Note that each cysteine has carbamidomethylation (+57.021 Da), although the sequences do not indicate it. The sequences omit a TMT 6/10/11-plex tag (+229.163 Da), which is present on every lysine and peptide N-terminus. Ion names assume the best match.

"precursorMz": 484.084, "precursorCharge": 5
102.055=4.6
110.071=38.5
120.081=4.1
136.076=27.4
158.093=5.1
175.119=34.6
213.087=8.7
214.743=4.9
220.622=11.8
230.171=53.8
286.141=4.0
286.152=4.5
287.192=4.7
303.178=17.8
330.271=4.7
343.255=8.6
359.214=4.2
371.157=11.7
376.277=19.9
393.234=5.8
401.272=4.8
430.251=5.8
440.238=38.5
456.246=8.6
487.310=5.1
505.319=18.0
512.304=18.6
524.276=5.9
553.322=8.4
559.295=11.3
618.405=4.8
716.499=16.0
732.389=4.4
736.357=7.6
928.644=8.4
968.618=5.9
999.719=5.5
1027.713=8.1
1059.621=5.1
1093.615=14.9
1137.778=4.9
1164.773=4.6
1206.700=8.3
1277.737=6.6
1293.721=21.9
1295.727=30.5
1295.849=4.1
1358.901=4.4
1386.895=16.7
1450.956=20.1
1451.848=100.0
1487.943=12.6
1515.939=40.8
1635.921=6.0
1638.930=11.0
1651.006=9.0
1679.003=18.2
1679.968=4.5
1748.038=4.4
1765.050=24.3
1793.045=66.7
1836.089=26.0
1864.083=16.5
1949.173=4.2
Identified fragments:
175.119	y1
303.178	y2
440.238	y3
220.622	y3^2
553.322	y4
359.214	b1
430.251	b2
559.295	b3
1386.895	b6
1515.939	b7
1679.003	b8
1793.045	b9
1864.083	b10
158.093	y1-NH3
286.152	y2-NH3
1358.901	a6
1487.943	a7
1651.006	a8
1765.050	a9
1836.089	a10
102.055	Imm-E
110.071	Imm-H
136.076	Imm-Y
230.171	intact tag
Assignment: EAELKKEYNALHQR - 99%
Theoretical neutral mass: 2415.3843 Da
Cleavages seen: 11 of 13
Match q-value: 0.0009

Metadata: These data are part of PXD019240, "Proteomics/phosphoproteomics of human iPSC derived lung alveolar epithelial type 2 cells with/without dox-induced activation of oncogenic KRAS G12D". Species sampled: Homo sapiens. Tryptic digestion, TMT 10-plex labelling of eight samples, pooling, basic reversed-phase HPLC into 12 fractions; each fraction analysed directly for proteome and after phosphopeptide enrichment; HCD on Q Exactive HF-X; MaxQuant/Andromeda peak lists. The proteins underwent trypsin digestion. MS used: Q Exactive HF-X. These are deconvoluted peaks, so an ion of higher charge, the precursor included, can appear at its 1+ m/z.